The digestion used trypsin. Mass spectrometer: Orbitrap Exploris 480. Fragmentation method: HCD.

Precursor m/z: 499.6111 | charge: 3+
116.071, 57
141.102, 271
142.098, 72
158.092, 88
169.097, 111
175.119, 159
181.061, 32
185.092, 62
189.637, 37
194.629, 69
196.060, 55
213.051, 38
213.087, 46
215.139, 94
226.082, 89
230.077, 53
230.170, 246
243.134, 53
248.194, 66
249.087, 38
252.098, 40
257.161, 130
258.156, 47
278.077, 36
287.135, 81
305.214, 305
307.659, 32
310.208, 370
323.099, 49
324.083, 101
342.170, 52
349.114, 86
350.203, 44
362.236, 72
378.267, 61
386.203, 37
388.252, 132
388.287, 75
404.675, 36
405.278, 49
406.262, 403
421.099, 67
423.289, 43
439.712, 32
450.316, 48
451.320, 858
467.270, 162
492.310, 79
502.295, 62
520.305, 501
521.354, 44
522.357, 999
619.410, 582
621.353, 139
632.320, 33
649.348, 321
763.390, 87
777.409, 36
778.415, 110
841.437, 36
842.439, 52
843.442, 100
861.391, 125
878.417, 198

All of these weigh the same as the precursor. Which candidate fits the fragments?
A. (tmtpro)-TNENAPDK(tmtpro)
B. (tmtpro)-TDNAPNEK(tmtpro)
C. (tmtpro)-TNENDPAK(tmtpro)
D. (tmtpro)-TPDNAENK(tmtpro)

Answer: C, (tmtpro)-TNENDPAK(tmtpro).

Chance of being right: 0.99
Annotation: 522.357 y2 | 451.320 y1 | 619.410 y3 | 520.305 b2 | 406.262 b1 | 310.208 y3^2 | 649.348 b3 | 305.214 cleaved tag | 141.102 internal PA-CO | 878.417 b5 | 621.353 a3 | 861.391 b5-NH3 | 169.097 internal PA | 763.390 b4 | 492.310 a2 | 185.092 internal DP-CO | 502.295 b2-H2O | 378.267 a1 | 230.077 internal ND | 213.087 internal DP | 632.320 b3-NH3